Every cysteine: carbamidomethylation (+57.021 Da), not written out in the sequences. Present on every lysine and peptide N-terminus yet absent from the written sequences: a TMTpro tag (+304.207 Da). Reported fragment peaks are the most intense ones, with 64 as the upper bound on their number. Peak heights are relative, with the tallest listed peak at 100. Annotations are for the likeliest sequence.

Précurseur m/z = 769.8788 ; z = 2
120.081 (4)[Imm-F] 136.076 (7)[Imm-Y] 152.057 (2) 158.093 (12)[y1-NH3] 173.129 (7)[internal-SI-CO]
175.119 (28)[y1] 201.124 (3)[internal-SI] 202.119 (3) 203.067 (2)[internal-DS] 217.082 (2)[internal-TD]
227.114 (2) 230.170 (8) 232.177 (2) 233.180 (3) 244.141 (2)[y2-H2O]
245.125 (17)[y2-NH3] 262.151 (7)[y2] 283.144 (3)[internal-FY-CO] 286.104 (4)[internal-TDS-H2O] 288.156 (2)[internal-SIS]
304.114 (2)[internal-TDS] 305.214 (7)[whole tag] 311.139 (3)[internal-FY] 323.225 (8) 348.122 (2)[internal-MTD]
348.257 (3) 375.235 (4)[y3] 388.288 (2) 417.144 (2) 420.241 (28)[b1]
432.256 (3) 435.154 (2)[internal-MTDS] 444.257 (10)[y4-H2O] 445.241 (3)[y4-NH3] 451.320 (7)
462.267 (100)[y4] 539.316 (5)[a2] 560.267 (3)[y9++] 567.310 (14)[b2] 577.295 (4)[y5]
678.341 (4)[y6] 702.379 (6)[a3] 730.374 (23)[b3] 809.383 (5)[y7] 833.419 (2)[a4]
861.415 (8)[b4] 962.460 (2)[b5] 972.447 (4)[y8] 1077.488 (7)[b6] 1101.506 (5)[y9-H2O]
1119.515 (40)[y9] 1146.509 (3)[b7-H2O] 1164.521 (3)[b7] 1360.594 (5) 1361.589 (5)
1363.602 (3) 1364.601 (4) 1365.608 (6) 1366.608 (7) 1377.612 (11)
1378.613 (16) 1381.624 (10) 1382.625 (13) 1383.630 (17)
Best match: DFYMTDSISR (very high)
Elemental formula: C61[13C]7H104N14[15N]2O22S; Calculated monoisotopic mass: 1537.7407 Da; Mass error: +1.5 ppm; Intensity explained: 74%; Backbone bonds with an ion: 9 of 9; Source protein: NADH-ubiquinone oxidoreductase 75 kDa subunit, mitochondrial (Ndufs1, Q91VD9); Residues: 693-702; Protein's organism: Mus musculus

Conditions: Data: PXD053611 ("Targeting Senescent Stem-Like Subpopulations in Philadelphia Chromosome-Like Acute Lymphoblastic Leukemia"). The sample analysed here came from Mus musculus. Sample conditions: run type: fraction series; material: leukemia cells from xenograft; health: CRLF2-rearranged Ph-like B-cell acute lymphoblastic leukemia; treatment: ruxolitinib in vivo; extract: TiO2 phosphopeptide enrichment; mixed channels: ruxolitinib 0, 3, 7, 28, 56 days in two xenograft models; fraction: 19. Digestion of the proteins employed trypsin. Spectra from Q Exactive HF, fragmentation method HCD.